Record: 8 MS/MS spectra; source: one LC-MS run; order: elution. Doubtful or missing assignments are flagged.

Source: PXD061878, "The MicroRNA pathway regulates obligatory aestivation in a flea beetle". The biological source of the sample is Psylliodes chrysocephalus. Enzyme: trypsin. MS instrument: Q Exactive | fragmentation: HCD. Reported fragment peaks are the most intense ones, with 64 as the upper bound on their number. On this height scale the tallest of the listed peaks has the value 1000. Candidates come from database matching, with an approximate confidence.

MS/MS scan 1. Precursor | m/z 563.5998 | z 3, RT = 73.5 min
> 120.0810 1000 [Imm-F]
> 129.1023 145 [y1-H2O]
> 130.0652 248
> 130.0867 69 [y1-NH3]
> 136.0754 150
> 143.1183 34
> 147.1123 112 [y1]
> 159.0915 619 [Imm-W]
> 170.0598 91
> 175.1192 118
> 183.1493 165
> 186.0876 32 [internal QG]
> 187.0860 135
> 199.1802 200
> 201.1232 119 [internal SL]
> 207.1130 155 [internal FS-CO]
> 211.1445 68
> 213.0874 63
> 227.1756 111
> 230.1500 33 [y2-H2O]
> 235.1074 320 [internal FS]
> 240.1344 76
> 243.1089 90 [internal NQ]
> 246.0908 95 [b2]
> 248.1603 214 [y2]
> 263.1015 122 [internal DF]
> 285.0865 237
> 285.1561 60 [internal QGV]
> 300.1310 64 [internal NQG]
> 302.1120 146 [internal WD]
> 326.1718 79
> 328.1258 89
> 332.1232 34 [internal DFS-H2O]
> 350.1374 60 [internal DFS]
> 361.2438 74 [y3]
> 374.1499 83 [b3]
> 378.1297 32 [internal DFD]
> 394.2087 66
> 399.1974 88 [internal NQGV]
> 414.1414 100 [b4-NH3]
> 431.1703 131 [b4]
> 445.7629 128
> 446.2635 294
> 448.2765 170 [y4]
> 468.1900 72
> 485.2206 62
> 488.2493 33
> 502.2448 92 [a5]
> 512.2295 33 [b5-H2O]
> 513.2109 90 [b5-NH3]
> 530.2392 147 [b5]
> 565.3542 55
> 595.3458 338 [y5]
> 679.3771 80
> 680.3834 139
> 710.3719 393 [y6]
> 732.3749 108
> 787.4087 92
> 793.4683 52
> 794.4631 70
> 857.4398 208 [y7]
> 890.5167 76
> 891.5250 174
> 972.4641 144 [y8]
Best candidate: MNQGVWDFDFSLTK isolated at M+1
Posterior probability: 99%
Chemical formula: C77H110N18O23S

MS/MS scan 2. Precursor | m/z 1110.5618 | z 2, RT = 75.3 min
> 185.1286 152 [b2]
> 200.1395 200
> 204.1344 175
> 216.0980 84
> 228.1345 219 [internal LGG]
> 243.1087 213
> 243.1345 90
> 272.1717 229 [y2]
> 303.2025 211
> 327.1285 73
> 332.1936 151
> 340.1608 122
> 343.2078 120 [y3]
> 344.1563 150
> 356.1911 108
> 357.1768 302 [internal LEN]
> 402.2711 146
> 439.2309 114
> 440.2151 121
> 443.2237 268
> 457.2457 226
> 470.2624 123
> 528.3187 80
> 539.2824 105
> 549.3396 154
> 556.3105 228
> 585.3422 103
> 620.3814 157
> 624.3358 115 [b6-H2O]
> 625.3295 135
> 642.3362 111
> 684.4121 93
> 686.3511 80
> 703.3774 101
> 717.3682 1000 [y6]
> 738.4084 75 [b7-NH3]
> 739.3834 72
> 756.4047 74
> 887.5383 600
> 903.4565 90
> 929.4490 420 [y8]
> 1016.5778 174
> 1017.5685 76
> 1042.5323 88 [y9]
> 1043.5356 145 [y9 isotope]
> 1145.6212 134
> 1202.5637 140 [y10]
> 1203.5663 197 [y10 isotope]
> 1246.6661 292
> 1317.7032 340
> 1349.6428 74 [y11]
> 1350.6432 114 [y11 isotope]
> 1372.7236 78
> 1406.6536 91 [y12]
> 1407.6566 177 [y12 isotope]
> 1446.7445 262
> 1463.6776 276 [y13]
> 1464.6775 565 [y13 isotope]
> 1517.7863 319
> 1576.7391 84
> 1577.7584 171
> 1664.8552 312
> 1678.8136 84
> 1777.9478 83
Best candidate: IALENTLGGFC(cam)LPDPYNAPR isolated at M+2
Posterior probability: 90%
Chemical formula: C99H152N26O30S

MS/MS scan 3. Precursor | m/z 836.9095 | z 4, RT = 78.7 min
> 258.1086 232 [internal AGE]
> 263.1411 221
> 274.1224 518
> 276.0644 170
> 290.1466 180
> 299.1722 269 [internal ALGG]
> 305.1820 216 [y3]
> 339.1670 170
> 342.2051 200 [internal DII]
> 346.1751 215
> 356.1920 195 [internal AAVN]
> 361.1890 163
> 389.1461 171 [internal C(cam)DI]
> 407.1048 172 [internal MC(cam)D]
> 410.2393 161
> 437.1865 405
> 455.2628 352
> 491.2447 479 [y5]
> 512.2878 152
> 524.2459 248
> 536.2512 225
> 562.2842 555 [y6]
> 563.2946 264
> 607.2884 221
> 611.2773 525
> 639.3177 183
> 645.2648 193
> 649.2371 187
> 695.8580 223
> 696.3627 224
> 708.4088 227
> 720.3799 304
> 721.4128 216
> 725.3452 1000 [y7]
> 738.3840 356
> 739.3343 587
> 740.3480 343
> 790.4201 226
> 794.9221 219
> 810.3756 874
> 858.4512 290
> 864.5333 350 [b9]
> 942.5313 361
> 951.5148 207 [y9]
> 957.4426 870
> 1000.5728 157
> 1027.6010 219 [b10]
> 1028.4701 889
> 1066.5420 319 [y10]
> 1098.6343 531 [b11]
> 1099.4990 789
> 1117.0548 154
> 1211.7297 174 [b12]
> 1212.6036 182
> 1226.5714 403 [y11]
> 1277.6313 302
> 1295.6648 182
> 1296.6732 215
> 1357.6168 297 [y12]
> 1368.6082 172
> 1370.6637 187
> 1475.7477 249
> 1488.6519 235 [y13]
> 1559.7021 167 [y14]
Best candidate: KPLIAAVNGYALGGGC(cam)ELAMMC(cam)DIIYAGESAK isolated at M+1
Posterior probability: 90%
Chemical formula: C145H235N37O45S4

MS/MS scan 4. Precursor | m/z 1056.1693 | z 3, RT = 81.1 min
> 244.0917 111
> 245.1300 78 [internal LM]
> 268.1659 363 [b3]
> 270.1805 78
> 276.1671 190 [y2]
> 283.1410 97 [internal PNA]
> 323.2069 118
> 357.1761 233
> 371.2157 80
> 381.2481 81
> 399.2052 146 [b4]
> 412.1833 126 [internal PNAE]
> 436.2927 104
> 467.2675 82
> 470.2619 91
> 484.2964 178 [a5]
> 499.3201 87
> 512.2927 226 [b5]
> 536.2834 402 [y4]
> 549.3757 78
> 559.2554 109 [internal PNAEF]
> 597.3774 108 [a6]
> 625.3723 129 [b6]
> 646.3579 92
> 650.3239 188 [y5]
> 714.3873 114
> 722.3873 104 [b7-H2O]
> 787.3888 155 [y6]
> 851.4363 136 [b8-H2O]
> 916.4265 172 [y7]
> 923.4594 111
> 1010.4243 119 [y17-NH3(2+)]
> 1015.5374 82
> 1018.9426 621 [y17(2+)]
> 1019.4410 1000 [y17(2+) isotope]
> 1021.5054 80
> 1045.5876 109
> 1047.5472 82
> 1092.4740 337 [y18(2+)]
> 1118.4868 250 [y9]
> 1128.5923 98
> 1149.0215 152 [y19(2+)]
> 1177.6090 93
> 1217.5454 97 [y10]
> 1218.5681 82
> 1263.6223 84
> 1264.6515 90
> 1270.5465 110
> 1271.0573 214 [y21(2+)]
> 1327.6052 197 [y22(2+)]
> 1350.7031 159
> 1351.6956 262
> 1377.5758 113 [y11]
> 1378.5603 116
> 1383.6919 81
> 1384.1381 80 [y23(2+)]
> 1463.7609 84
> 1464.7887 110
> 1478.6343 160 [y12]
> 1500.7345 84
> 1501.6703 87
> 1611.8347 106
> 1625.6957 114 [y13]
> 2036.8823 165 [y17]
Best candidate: GPLMLLN(deam)ELFPNAEFTC(cam)VSDEHNPYTR isolated at M+1
Posterior probability: 70%
Could also be: GPLMLLNELFPNAEFTC(cam)VSDEHNPYTR isolated at M+2 (confidence 15%)

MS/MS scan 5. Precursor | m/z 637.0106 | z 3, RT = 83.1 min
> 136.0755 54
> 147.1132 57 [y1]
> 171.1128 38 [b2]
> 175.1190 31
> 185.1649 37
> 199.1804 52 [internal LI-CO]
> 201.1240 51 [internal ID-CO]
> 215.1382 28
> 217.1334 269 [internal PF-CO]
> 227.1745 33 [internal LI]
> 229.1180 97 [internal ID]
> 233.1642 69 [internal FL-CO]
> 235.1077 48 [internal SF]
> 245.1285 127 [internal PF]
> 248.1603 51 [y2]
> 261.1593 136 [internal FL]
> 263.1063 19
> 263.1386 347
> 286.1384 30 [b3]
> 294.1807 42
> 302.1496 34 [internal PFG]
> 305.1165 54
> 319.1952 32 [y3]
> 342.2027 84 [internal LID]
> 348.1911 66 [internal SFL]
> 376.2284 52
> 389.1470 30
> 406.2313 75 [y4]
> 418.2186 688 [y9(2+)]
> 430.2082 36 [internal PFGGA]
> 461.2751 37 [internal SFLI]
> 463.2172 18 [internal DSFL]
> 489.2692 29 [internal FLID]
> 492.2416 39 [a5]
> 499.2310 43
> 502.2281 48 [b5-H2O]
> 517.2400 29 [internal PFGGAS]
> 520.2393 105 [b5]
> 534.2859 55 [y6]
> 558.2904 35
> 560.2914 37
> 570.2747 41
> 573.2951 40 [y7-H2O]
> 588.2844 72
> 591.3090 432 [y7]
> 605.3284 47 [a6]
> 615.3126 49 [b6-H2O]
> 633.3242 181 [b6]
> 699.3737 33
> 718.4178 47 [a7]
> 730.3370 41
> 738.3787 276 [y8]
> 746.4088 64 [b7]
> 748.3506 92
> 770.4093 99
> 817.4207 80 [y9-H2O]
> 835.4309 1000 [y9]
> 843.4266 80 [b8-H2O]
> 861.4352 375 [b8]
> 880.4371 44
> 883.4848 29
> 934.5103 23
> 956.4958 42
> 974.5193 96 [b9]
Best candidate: LGDSFLIDLVPFGGASATK isolated at M+1
Posterior probability: 99%
Chemical formula: C88H138N20O27

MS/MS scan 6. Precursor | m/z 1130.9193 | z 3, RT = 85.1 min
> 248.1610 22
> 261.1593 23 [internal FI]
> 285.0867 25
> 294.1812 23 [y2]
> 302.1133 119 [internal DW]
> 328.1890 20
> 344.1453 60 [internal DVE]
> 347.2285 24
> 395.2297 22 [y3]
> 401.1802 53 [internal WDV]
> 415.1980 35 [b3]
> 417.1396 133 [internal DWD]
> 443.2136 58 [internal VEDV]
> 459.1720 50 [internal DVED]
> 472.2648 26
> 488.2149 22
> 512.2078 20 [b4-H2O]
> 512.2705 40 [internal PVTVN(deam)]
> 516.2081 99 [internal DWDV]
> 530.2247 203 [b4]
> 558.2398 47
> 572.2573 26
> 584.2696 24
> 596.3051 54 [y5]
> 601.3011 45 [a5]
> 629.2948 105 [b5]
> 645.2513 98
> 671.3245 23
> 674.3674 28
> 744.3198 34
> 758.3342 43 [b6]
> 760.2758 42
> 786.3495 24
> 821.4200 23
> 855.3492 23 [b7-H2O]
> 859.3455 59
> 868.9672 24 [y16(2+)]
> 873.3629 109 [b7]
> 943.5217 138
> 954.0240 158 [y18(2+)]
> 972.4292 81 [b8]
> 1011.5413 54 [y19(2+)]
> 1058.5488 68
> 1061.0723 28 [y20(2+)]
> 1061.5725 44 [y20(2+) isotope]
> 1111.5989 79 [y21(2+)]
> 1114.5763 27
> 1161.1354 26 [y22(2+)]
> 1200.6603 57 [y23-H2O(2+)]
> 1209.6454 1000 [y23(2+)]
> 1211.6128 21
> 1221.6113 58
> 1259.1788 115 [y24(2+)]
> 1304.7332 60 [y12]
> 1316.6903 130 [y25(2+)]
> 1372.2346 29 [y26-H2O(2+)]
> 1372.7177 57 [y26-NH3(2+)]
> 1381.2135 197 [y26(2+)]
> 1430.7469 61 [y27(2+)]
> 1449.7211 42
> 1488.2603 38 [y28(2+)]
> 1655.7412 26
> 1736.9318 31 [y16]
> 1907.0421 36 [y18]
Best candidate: IDWDVEDVPVTVN(deam)GLGFIDRPLAATVSNTFK isolated at M+1
Posterior probability: 90%
Chemical formula: C154H237N37O49

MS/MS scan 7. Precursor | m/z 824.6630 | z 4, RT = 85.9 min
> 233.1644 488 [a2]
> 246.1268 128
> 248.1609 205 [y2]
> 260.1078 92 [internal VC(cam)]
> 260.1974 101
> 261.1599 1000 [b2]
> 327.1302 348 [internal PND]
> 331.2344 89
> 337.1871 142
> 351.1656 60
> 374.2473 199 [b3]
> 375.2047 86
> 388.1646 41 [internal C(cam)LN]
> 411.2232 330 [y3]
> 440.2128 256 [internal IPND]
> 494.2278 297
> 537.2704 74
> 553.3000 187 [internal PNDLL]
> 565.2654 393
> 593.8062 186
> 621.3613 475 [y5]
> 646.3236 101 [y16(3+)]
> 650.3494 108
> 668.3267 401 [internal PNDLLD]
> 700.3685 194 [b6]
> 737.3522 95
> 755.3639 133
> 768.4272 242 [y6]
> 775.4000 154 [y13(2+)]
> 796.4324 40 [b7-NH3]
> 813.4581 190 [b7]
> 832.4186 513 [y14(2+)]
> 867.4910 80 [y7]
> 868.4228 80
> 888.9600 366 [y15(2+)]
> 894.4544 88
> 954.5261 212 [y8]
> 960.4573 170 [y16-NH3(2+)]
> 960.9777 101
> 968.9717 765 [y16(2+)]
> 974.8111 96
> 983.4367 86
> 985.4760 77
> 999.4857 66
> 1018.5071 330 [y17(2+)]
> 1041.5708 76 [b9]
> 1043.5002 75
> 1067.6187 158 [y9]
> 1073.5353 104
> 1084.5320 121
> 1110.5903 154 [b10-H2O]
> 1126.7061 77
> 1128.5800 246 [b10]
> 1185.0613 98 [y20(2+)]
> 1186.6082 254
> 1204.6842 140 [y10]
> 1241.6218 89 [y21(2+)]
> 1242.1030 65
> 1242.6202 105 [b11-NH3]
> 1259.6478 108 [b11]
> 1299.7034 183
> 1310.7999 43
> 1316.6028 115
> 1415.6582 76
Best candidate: LFIPNDLLDSMVC(cam)LNC(cam)NAHLSVFPIYTK isolated at M+1
Posterior probability: 99%
Chemical formula: C149H232N36O42S3

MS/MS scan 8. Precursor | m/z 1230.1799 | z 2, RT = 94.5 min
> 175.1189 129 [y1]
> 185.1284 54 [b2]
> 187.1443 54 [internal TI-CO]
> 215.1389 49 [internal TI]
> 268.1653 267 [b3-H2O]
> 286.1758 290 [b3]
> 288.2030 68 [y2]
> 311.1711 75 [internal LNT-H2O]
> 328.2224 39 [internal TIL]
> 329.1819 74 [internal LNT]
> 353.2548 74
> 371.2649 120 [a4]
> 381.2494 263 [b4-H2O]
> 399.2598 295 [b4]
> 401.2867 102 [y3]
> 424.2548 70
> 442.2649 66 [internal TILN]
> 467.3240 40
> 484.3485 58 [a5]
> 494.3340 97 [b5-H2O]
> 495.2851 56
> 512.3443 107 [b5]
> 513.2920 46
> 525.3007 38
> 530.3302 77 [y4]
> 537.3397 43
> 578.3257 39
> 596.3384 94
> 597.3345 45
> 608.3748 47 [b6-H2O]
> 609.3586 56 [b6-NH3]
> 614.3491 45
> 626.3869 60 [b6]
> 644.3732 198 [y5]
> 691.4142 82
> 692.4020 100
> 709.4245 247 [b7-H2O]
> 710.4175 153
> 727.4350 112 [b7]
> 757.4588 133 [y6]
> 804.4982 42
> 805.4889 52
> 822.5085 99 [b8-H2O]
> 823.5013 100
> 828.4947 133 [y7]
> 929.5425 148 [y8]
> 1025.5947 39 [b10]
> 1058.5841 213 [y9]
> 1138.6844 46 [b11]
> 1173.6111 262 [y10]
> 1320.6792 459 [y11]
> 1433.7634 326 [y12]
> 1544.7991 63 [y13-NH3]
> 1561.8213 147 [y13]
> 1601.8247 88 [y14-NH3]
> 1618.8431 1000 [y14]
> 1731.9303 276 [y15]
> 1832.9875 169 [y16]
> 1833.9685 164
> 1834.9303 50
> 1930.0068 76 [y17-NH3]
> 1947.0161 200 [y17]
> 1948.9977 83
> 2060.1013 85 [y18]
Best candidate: IATILNTIGQLFDETALNELIR isolated at M+1
Posterior probability: 99%
Chemical formula: C110H184N28O35